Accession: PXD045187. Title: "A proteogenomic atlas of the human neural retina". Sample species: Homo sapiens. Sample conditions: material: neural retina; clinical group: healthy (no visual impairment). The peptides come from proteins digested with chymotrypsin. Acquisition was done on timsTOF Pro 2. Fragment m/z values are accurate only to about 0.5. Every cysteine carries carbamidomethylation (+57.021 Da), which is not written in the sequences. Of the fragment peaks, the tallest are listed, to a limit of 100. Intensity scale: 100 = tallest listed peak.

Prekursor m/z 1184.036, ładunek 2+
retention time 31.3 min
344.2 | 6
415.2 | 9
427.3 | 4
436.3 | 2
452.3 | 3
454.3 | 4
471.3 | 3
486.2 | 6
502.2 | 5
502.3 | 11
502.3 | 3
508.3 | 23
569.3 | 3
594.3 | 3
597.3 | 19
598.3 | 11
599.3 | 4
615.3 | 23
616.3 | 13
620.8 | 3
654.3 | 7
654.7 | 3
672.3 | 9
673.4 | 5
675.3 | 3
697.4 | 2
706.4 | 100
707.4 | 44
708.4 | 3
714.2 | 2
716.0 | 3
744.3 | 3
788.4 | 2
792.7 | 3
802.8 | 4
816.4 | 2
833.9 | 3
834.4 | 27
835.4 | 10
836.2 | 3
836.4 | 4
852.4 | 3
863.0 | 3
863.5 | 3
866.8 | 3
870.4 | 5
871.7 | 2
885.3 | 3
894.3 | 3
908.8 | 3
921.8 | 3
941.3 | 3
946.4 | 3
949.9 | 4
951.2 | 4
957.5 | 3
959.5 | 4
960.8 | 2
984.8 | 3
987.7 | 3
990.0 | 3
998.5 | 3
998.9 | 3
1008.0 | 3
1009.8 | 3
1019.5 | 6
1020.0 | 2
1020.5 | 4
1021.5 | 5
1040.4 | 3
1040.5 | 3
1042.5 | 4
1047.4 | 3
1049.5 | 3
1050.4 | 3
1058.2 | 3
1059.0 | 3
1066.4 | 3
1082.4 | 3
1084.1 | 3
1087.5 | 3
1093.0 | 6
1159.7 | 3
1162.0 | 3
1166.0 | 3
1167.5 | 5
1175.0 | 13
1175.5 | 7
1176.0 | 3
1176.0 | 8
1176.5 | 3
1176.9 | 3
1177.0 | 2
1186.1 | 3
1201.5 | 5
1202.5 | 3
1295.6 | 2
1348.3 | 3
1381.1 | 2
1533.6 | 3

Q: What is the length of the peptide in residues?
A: 23 residues.

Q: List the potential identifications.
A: SQQASLGPTSDEFGQQPTGPTSF
Assignment confidence: 0.99

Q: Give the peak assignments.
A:
mz,ion
508.3,y(5)+
706.4,y(7)+
834.4,y(8)+
1019.5,y(10)+
1295.6,y(12)+
344.2,b(3)+
415.2,b(4)+
502.3,b(5)+
615.3,b(6)+
672.3,b(7)+
870.4,b(9)+
957.5,b(10)+
1201.5,b(12)+
1533.6,b(15)+
816.4,y(8)-H2O+
597.3,b(6)-H2O+
654.3,b(7)-H2O+
852.4,b(9)-H2O+
1175.0,precursor-H2O++
707.4,y(7)+ isotope
835.4,y(8)+ isotope
1202.5,b(12)+ isotope

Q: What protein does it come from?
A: Synaptoporin (SYNPR, Q8TBG9), residues 239 to 261.